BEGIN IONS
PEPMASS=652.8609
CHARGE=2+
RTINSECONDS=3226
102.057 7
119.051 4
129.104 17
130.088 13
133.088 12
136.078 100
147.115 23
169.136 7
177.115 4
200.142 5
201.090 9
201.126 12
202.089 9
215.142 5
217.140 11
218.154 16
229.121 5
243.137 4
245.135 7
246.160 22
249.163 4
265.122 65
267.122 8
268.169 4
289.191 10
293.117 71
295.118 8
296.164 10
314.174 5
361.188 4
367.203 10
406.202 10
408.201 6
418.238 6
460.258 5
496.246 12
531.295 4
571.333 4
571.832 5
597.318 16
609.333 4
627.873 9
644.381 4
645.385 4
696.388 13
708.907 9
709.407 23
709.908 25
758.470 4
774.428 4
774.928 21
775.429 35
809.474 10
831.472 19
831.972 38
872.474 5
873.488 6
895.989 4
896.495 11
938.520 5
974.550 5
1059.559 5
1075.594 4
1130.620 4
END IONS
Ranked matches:
- (pyro)-QAIAELVHVDAR [0.90]
Chemical formula: C57H93N17O18
Calculated mass: 1303.6884 Da
Precursor mass error: +14.4 ppm
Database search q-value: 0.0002
Protein match: L-lactate dehydrogenase (ldh, A0AAW8RA11)
Position in protein: 160-171
Species: Carnobacterium divergens
Observed mass: 1303.707 Da
Stretches of unproven order: Q1-I3, A11-R12
Ion assignments:
246.160 y2
597.318 y5
696.388 y6
496.246 b5
367.203 b4
296.164 b3
809.474 y7
102.057 imm. E
1059.559 b10
938.520 y8
460.258 y4
609.333 b6
268.169 a3
361.188 y3

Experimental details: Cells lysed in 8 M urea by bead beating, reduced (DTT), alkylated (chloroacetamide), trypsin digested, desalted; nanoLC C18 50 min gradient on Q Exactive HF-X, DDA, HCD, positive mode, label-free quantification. Experimental condition: material: bacterial cells; medium: meat simulation medium; time: exponential growth phase. The digest was prepared with trypsin. Fragmentation: HCD; instrument: Q Exactive HF-X.